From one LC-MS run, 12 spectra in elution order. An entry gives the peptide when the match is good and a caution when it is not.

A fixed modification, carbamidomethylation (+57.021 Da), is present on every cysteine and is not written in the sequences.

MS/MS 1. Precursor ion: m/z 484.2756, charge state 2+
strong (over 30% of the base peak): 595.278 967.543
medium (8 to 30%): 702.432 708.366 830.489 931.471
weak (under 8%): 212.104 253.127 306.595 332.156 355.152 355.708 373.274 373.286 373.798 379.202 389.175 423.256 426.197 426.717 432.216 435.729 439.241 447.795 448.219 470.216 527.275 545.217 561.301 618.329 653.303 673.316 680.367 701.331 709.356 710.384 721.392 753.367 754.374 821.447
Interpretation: HQTVEIIK (confidence 75%)
Assignments: 373.286 is y3, 702.432 is y6, 830.489 is y7, 595.278 is b5, 708.366 is b6, 821.447 is b7, 448.219 is b4-H2O, 680.367 is a6

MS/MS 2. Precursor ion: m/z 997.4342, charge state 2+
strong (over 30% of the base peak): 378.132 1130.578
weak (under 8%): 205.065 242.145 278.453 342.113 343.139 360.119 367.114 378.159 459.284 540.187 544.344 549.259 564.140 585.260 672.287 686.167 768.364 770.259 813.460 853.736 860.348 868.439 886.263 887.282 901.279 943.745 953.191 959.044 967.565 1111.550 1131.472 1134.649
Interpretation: unidentified

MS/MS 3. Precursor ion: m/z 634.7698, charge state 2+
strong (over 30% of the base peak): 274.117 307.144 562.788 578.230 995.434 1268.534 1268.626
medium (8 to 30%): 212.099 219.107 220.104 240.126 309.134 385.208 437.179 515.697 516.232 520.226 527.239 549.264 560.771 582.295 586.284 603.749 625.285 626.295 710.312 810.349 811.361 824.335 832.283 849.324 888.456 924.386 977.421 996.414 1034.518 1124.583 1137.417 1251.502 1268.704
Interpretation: unidentified

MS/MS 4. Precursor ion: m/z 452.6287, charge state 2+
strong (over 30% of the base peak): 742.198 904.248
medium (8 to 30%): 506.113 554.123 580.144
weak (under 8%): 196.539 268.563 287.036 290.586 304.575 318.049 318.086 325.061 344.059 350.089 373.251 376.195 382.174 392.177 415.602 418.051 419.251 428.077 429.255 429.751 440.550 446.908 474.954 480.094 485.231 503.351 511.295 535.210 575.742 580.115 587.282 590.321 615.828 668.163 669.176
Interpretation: none found

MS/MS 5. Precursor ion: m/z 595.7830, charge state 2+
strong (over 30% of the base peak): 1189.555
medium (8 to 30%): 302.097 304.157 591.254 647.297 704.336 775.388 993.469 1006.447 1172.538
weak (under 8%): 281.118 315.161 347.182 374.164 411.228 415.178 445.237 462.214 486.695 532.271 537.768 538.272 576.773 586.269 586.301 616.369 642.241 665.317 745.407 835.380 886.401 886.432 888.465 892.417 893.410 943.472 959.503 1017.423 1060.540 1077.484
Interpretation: unassigned

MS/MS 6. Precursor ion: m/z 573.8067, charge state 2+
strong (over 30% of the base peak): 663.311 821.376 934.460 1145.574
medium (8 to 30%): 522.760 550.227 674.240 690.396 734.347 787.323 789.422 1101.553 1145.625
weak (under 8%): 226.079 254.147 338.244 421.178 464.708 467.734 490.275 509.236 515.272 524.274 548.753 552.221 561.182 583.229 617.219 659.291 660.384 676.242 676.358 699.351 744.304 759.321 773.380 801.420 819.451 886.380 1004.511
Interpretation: VLISAIENCK (confidence 99%)
Assignments: 421.178 is y3, 550.227 is y4, 663.311 is y5, 734.347 is y6, 821.376 is y7, 934.460 is y8, 467.734 is y8++, 524.274 is y9++, 515.272 is y9-H2O++

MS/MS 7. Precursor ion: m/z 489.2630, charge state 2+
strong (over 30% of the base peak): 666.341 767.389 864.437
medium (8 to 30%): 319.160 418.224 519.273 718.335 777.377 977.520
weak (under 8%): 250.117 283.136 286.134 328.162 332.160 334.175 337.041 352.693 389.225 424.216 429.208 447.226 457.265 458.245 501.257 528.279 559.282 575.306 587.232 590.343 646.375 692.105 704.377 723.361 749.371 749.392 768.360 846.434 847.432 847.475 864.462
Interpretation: LPTFTVGDK (confidence 98%)
Assignments: 319.160 is y3, 418.224 is y4, 519.273 is y5, 666.341 is y6, 767.389 is y7, 864.437 is y8, 501.257 is y5-H2O, 749.371 is y7-H2O, 846.434 is y8-H2O, 424.216 is y8-NH3++, 977.520 is precursor

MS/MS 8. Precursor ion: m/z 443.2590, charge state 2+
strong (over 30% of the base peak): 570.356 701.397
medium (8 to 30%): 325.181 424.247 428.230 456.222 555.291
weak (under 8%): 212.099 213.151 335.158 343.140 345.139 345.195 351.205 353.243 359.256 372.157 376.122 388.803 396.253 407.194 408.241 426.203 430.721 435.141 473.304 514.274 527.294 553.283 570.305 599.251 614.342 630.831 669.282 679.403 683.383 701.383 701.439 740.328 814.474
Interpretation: AIMPNLVK (confidence 75%)
Assignments: 473.304 is y4, 570.356 is y5, 701.397 is y6, 351.205 is y6++, 814.474 is y7, 212.099 is int. PN, 343.140 is int. MPN, 456.222 is int. IMPN

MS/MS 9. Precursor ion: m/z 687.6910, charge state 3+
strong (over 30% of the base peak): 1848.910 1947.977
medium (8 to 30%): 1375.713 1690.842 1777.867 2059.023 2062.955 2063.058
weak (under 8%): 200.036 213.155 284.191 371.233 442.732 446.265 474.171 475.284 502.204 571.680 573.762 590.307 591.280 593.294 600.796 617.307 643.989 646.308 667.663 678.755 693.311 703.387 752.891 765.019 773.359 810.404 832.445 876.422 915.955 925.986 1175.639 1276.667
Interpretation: IVASADEVTDKTQLDASGLK (confidence 99%)
Assignments: 475.284 is y5, 590.307 is y6, 703.387 is y7, 1276.667 is y12, 752.891 is y14++, 810.404 is y15++, 1690.842 is y16, 1777.867 is y17, 593.294 is y17+++, 1848.910 is y18, 1947.977 is y19, 213.155 is b2, 284.191 is b3, 915.955 is y18-H2O++

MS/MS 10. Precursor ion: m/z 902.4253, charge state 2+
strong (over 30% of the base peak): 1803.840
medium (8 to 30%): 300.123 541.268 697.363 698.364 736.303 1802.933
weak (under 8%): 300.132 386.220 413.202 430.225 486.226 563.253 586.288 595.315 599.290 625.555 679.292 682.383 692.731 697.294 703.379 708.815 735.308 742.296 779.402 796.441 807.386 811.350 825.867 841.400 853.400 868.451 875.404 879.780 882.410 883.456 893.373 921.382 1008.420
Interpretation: none found

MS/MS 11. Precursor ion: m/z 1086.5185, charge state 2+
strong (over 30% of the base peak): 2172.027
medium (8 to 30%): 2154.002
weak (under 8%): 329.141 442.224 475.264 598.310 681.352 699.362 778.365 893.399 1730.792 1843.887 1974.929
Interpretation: QAELGVTMSAYKDTSDAWAK (confidence 90%)
Assignments: 475.264 is y4, 778.365 is y7, 893.399 is y8, 1730.792 is y16, 1843.887 is y17, 329.141 is b3, 442.224 is b4, 598.310 is b6, 699.362 is b7, 681.352 is b7-H2O

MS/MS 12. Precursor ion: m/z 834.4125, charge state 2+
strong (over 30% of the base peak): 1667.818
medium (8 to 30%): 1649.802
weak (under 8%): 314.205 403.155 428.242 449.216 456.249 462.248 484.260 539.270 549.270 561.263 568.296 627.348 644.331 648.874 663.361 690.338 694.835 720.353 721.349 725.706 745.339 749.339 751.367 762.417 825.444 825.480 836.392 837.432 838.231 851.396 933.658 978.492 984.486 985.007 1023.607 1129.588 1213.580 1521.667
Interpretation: GGLVESFKEATTWDK (confidence 70%)
Assignments: 549.270 is y4, 721.349 is y6, 978.492 is y8, 456.249 is b5, 690.338 is b7, 694.835 is b13-H2O++

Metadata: The digest was prepared with trypsin.